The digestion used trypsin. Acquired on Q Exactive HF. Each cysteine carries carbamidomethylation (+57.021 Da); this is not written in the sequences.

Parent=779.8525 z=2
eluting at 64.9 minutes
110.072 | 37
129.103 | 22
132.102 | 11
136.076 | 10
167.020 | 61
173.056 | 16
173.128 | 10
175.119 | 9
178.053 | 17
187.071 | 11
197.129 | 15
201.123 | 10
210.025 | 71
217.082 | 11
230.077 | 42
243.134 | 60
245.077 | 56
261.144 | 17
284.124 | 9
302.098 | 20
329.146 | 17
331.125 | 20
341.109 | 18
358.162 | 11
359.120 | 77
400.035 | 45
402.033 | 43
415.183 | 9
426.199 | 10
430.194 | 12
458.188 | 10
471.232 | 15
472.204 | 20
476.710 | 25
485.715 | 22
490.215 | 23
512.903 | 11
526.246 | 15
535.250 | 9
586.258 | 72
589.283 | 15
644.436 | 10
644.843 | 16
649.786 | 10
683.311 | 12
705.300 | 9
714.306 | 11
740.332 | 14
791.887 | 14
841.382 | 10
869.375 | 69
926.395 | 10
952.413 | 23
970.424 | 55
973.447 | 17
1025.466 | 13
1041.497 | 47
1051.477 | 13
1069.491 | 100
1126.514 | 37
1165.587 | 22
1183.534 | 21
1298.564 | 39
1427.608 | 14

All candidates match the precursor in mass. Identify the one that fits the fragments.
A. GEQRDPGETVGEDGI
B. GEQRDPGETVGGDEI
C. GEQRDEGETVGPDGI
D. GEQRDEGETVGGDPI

Answer: B
Matched b and y ions: 17 for A, 21 for B, 7 for C and 7 for D.

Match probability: 99%
Peak annotations: 1069.491 b10; 359.120 internal GGDE; 586.258 b5; 869.375 b8; 243.134 y2-H2O; 245.077 internal DE; 970.424 b9; 1041.497 a10; 230.077 internal GGD; 1298.564 b13; 1126.514 b11; 476.710 b9-H2O^2; 490.215 y5; 952.413 b9-H2O; 485.715 b9^2; 1183.534 b12; 302.098 internal GDE; 472.204 y5-H2O; 329.146 internal VGGD; 261.144 y2; 973.447 y10; 173.056 internal GD; 471.232 b4; 526.246 b10-H2O^2; 589.283 y6; 740.332 b7; 1427.608 b14; 1051.477 b10-H2O; 683.311 b6; 217.082 internal DE-CO; 714.306 b14^2; 132.102 y1; 358.162 y3-H2O; 187.071 b2; 841.382 a8; 173.128 internal TV-CO; 649.786 b13^2; 201.123 internal TV; 284.124 internal PGE; 535.250 b10^2; 415.183 y4-H2O; 705.300 b14-H2O^2